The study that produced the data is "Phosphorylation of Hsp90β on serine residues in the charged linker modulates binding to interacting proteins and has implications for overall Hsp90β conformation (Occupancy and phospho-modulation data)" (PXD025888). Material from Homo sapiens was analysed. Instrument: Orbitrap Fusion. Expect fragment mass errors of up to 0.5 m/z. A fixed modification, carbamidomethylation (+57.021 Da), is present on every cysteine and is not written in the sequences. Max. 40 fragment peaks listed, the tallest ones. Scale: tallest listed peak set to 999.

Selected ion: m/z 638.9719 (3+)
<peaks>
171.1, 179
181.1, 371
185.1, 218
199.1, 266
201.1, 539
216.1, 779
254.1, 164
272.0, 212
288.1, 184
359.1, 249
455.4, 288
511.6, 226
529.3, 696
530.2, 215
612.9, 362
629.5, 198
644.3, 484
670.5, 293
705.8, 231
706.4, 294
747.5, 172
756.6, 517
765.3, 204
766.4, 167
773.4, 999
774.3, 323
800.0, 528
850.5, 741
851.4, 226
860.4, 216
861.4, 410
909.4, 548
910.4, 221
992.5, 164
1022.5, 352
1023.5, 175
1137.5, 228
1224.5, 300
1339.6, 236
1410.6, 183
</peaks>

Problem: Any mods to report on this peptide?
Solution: Yes. Modification entry: a heavy SILAC label on K11 and a heavy SILAC label on R18.

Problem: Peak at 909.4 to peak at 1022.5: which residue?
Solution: The gap comes to 113.1. The residue that fits is leucine or isoleucine (L/I), residue mass 113.1.

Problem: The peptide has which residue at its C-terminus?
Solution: Arginine, R.

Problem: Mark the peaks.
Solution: y7 (773.4), b2 (216.1), y16²⁺ (850.5), y5 (529.3), y8 (909.4), y15²⁺ (800.0), y14²⁺ (756.6), y6 (644.3), y11²⁺ (612.9), y9 (1022.5), y7 iso1 (774.3), y11 (1224.5), y12²⁺ (670.5), y8²⁺ (455.4), b2-NH3 (199.1), y3 (359.1), y12 (1339.6), y13²⁺ (705.8), y10 (1137.5), y9²⁺ (511.6), y8 iso1 (910.4), y1 (185.1), y5 iso1 (530.2), y2 (272.0), y13 (1410.6), y9 iso1 (1023.5), y14-H2O²⁺ (747.5), y2-H2O (254.1)

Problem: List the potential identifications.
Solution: SQTSTADSDLK[Label:13C(6)15N(2)]EDGISSR[Label:13C(6)15N(4)]
Reliability: 99%